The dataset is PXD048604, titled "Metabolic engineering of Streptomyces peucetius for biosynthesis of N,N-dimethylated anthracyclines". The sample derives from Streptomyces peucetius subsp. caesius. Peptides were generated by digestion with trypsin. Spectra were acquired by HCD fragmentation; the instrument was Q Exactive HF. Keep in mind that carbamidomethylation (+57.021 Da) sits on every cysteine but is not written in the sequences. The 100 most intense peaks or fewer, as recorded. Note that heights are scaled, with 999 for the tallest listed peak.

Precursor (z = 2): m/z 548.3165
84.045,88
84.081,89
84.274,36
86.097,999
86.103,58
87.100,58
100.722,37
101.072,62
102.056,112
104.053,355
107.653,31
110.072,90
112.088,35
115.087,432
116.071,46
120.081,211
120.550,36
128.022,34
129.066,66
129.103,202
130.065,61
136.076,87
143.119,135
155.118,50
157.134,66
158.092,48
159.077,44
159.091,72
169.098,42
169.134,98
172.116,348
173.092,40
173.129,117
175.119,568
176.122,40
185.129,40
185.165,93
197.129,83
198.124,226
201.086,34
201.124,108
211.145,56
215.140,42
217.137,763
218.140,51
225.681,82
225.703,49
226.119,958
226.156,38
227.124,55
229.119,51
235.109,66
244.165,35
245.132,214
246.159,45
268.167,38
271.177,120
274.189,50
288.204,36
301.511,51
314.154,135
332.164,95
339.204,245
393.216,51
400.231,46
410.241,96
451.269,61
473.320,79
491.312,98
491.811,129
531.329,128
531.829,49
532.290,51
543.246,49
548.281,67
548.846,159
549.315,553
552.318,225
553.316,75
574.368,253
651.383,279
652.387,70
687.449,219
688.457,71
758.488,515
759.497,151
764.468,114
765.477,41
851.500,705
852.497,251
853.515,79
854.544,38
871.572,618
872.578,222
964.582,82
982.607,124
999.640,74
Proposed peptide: MLSLVTYLR [firm]
Mods: none; Elemental formula: C50H86N12O13S; Precursor error: +2.4 ppm; Backbone bonds with an ion: 8 of 8; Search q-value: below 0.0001; Protein match: WYL domain-containing protein (OGH68_06835, A0ABY6I2K8); Order taken from the database: none
Annotated peaks: 86.097 (L/I immonium), 87.100 (L/I immonium 13C), 104.053 (M immonium), 112.088 (R-NH3 immonium), 136.076 (Y immonium), 158.092 (y1-NH3), 175.119 (y1), 176.122 (y1 13C), 217.137 (a2), 218.140 (a2 13C), 245.132 (b2), 271.177 (y2-NH3), 288.204 (y2), 314.154 (b3-H2O), 332.164 (b3), 451.269 (y3), 552.318 (y4), 553.316 (y4 13C), 651.383 (y5), 652.387 (y5 13C), 764.468 (y6), 765.477 (y6 13C), 851.500 (y7), 852.497 (y7 13C), 964.582 (y8)